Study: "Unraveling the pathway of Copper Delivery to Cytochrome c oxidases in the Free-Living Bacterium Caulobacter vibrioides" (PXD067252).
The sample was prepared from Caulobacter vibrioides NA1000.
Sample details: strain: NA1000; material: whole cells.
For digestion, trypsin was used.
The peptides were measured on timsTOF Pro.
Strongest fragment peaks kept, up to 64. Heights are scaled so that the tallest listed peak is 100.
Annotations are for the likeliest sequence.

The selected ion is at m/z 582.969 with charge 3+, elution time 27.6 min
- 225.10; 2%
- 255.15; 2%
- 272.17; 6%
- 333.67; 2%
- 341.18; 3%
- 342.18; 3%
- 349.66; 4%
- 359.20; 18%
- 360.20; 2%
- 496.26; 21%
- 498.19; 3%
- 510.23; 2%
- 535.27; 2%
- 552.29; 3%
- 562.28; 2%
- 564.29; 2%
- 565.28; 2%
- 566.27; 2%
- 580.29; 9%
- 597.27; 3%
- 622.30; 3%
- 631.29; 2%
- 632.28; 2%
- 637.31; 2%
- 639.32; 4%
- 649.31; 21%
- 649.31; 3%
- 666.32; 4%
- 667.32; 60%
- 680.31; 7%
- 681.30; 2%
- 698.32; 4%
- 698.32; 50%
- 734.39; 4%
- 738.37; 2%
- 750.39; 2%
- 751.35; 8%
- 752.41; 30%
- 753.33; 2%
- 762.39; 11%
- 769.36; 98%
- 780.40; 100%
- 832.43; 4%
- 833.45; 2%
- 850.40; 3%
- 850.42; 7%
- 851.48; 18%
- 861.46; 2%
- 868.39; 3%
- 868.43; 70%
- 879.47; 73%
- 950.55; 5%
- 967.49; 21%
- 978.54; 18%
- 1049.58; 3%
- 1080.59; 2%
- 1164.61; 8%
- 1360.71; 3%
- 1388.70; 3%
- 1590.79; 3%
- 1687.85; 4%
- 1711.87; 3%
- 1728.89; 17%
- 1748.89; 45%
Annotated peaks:
  272.17 y(2)
  359.20 y(3)
  496.26 y(4)
  698.32 y(6)
  349.66 y(6)^2
  769.36 y(7)
  868.43 y(8)
  967.49 y(9)
  1080.59 y(10)
  1590.79 y(14)
  580.29 b(4)
  667.32 b(5)
  780.40 b(6)
  879.47 b(7)
  978.54 b(8)
  1049.58 b(9)
  1164.61 b(10)
  1388.70 b(12)
  738.37 b(13)^2
  255.15 y(2)-17
  342.18 y(3)-17
  565.28 y(5)-18
  566.27 y(5)-17
  680.31 y(6)-18
  681.30 y(6)-17
  751.35 y(7)-18
  850.42 y(8)-18
  649.31 b(5)-18
  762.39 b(6)-18
  861.46 b(7)-18
  552.29 a(4)
  639.32 a(5)
  752.41 a(6)
  851.48 a(7)
  950.55 a(8)
  1360.71 a(12)
  225.10 int SH
Candidate: RPYYSIVVADSHSPR (almost certain, 99%)
Molecular formula: C78H119N23O23; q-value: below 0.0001; Species: Caulobacter vibrioides; Observed mass: 1745.885 Da; Order not shown by the fragments: P2-Y4, P14-R15